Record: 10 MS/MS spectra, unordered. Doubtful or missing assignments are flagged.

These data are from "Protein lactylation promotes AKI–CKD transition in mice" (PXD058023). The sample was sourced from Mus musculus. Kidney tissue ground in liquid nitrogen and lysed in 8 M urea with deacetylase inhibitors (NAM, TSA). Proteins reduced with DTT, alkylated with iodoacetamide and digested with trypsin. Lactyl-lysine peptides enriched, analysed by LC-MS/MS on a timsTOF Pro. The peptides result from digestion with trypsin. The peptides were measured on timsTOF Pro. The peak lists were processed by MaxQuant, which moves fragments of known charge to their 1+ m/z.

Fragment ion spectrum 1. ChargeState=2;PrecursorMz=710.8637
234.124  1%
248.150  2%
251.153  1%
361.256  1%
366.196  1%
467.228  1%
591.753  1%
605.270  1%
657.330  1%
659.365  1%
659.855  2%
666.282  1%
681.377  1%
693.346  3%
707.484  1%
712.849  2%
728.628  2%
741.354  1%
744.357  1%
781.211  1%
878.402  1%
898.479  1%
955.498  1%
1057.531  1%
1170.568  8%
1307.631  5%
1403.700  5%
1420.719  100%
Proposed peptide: LHNTK(+86.04)FADNFK (tentative, 40%)
Peak identities: 251.153 b2, 741.354 y6, 898.479 b7, 955.498 y7, 1170.568 y9, 1307.631 y10, 1420.719 p

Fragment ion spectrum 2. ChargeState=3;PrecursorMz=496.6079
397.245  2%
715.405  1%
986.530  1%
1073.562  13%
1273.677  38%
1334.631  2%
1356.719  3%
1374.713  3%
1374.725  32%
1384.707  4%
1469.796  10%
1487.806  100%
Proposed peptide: LTK(+72.02)SDRPELTGAK (tentative, 40%)
Peak identities: 397.245 b3-H2O, 715.405 y7, 986.530 y9, 1073.562 y10, 1273.677 y11, 1356.719 y12-H2O, 1374.725 y12, 1487.806 p

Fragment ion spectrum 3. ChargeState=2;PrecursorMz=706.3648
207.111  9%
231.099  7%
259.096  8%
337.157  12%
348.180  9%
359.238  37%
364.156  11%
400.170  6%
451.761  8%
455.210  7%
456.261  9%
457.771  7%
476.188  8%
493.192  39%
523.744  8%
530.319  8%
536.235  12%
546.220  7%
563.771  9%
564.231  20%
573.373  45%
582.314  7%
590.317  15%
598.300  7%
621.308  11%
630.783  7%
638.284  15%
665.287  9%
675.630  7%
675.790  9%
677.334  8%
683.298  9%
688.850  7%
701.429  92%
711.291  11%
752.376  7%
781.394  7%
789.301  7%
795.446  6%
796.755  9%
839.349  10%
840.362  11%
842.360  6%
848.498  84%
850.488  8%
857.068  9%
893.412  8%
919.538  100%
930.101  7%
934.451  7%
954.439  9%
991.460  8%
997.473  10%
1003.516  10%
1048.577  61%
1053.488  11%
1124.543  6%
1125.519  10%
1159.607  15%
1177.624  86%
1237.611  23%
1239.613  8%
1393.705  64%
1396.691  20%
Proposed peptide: SFEEAFQK(+86.04)ALR (good, 90%)
Peak identities: 207.111 a2, 359.238 y3, 364.156 b3, 451.761 y7-NH3++, 493.192 b4, 536.235 a5, 546.220 b5-H2O, 564.231 b5, 573.373 y4, 683.298 a6, 701.429 y5, 711.291 b6, 839.349 b7, 848.498 y6, 919.538 y7, 1048.577 y8, 1053.488 b8, 1159.607 y9-H2O, 1177.624 y9, 1237.611 b10

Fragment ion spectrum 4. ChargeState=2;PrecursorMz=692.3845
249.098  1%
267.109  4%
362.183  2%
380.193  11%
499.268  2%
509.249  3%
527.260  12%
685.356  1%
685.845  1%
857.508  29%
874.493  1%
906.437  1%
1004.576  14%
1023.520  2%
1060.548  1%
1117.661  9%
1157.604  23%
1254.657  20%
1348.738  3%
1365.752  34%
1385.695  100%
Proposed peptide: EHLFPTAQVK(+86.04)K (tentative, 40%)
Peak identities: 249.098 b2-H2O, 267.109 b2, 362.183 b3-H2O, 380.193 b3, 499.268 a4, 509.249 b4-H2O, 527.260 b4, 857.508 y7, 906.437 b8-H2O, 1004.576 y8, 1023.520 b9, 1117.661 y9

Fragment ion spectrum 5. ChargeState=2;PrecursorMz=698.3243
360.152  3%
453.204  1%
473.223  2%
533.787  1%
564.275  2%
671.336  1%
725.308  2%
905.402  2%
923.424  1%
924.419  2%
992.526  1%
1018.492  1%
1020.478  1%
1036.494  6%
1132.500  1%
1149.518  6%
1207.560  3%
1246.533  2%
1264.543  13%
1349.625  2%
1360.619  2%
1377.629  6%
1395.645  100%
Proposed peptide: TSGNPK(+86.04)HDPEDL (good, 90%)
Peak identities: 360.152 b4, 453.204 b8-H2O++, 473.223 y4, 564.275 PK(+86.04)HD internal, 671.336 b6, 725.308 y6, 905.402 b8-H2O, 923.424 b8, 1018.492 y8-H2O, 1020.478 b9, 1036.494 y8, 1132.500 b10-NH3, 1149.518 b10, 1207.560 y10, 1246.533 b11-H2O, 1264.543 b11, 1395.645 p

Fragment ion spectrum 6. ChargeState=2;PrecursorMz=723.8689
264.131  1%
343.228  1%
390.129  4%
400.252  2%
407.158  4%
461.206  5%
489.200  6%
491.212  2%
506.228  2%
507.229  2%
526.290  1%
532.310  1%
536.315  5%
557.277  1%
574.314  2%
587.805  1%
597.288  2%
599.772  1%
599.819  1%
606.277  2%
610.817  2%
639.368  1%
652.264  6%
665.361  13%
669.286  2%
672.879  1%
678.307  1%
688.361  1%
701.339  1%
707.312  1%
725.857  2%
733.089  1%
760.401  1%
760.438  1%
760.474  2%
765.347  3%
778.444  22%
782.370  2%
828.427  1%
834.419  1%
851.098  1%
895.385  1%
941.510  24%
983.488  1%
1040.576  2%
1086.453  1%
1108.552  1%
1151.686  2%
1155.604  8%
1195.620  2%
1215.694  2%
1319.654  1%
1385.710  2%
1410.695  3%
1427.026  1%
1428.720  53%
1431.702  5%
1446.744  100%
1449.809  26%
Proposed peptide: QYDVYLEK(+86.04)FR (good, 90%)
Peak identities: 264.131 a2, 390.129 b3-NH3, 407.158 b3, 489.200 b4-NH3, 506.228 b4, 536.315 y3, 652.264 b5-NH3, 665.361 y4, 669.286 b5, 760.438 y5-H2O, 765.347 b6-NH3, 778.444 y5, 782.370 b6, 941.510 y6, 1040.576 y7, 1155.604 y8

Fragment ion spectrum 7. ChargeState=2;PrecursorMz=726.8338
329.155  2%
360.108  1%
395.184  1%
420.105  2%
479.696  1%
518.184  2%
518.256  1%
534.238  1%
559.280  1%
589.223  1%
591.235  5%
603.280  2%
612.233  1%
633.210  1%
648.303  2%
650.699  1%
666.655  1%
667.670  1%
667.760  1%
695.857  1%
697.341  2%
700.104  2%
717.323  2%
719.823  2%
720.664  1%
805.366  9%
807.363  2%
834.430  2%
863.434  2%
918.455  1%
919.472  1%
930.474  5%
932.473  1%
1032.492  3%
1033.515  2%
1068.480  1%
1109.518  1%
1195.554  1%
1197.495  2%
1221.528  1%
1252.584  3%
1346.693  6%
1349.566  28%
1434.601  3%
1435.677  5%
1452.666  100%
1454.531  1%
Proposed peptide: AEGYNLK(+86.04)DEDGR (tentative, 40%)
Peak identities: 329.155 y3-H2O, 518.184 b5-NH3, 591.235 y5, 648.303 b6, 805.366 y6, 918.455 y7, 1032.492 y8, 1195.554 y9, 1221.528 b10, 1252.584 y10, 1452.666 p

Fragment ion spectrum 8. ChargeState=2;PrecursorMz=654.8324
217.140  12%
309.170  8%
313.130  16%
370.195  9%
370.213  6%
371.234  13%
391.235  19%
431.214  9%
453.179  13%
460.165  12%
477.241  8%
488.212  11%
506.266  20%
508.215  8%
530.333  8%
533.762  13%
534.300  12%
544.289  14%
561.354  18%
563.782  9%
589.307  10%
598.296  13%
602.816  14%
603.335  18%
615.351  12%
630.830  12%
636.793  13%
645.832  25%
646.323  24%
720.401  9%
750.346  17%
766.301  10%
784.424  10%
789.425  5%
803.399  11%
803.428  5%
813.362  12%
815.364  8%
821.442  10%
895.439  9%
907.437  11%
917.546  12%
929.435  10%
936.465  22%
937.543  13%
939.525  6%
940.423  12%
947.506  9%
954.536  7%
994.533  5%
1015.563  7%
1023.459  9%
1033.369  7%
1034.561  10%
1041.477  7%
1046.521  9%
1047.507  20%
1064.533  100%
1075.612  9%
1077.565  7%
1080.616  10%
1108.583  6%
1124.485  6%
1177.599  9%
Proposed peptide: MLQDTK(+86.04)DIMK (good, 90%)
Peak identities: 217.140 a2, 391.235 y3, 431.214 DTK(+86.04) internal, 488.212 b4, 506.266 y4, 589.307 y9++, 645.832 p-H2O++, 646.323 p-NH3++, 720.401 y5, 803.399 b6, 803.428 y6-H2O, 821.442 y6, 936.465 y7, 1046.521 y8-H2O, 1047.507 y8-NH3, 1064.533 y8, 1177.599 y9

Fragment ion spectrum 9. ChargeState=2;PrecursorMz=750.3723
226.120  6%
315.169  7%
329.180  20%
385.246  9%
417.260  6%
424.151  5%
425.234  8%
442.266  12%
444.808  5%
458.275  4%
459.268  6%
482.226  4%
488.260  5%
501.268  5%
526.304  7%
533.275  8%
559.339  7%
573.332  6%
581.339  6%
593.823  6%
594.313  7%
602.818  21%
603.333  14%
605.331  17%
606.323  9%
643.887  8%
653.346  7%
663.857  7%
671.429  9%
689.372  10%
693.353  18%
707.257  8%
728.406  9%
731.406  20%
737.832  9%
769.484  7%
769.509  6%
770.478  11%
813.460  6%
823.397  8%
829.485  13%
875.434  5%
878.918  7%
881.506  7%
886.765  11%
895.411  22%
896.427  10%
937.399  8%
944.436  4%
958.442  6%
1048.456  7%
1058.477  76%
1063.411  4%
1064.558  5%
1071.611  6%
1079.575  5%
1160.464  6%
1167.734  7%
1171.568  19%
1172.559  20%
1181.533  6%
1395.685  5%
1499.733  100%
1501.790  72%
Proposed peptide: NK(+86.04)LYTDFDEIR (tentative, 40%)
Peak identities: 329.180 b2, 425.234 b3-NH3, 442.266 b3, 605.331 b4, 693.353 y10++, 895.411 y7, 1058.477 y8, 1171.568 y9, 1499.733 p

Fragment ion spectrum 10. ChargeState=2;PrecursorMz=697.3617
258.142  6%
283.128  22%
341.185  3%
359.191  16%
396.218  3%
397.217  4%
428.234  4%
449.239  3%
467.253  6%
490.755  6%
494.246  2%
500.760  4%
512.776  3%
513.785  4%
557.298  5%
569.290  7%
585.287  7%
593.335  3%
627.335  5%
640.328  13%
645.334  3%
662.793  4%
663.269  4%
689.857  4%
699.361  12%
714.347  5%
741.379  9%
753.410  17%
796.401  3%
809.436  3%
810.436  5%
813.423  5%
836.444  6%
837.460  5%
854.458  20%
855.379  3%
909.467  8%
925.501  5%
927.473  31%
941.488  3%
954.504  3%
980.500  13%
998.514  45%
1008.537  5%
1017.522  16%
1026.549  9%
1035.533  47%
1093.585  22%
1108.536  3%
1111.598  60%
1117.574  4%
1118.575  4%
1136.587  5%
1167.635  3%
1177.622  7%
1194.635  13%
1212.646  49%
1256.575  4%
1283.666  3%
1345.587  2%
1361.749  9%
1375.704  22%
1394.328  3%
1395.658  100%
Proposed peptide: SVATPEQK(+86.04)ALTY (good, 90%)
Peak identities: 258.142 b3, 283.128 y2, 341.185 b4-H2O, 359.191 b4, 396.218 y3, 449.239 y4-H2O, 467.253 y4, 490.755 b9-H2O++, 569.290 PEQK(+86.04) internal, 585.287 b6, 640.328 PEQK(+86.04)A internal, 645.334 y11-NH3++, 753.410 PEQK(+86.04)AL internal, 809.436 y6, 909.467 b8-H2O, 927.473 b8, 980.500 b9-H2O, 998.514 b9, 1017.522 y8-H2O, 1035.533 y8, 1093.585 b10-H2O, 1111.598 b10, 1118.575 y9-H2O, 1136.587 y9, 1194.635 b11-H2O, 1212.646 b11